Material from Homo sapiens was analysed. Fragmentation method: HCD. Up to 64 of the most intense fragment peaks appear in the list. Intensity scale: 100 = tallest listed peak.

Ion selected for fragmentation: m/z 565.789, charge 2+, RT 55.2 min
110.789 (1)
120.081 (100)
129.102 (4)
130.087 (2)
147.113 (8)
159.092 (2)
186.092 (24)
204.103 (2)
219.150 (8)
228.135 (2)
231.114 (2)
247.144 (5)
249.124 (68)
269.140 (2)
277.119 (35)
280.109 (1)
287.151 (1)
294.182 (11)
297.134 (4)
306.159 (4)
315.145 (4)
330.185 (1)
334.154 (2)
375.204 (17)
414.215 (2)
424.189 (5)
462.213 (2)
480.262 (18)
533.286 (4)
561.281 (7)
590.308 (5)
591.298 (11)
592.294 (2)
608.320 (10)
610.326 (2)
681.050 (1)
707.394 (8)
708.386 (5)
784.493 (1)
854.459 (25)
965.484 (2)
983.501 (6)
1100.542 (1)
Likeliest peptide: FEFVQWFK (confident)
Mods: none; Formula: C59H75N11O12; Explained intensity: 87%; Bond coverage: 7 of 7; Protein match: Microtubule-associated protein RP/EB family member 1 (MAPRE1, Q15691); Position in protein: 105-112; Order not fixed by the main ion series: none
Matched peaks:
110.789 (1) = unknown
120.081 (100) = imm F
129.102 (4) = y1-H2O
130.087 (2) = y1-NH3
147.113 (8) = y1
159.092 (2) = imm W
186.092 (24) = unknown
204.103 (2) = unknown
219.150 (8) = FV-CO internal
228.135 (2) = VQ internal
231.114 (2) = unknown
247.144 (5) = FV internal
249.124 (68) = a2
269.140 (2) = unknown
277.119 (35) = b2
280.109 (1) = unknown
287.151 (1) = QW-CO internal
294.182 (11) = y2
297.134 (4) = unknown
306.159 (4) = WF-CO internal
315.145 (4) = QW internal
330.185 (1) = unknown
334.154 (2) = WF internal
375.204 (17) = FVQ internal
414.215 (2) = VQW internal
424.189 (5) = b3
462.213 (2) = QWF internal
480.262 (18) = y3
533.286 (4) = unknown
561.281 (7) = FVQW internal
590.308 (5) = y4-H2O
591.298 (11) = y4-NH3
592.294 (2) = unknown
608.320 (10) = y4
610.326 (2) = unknown
681.050 (1) = unknown
707.394 (8) = y5
708.386 (5) = unknown
784.493 (1) = unknown
854.459 (25) = y6
965.484 (2) = y7-H2O
983.501 (6) = y7
1100.542 (1) = unknown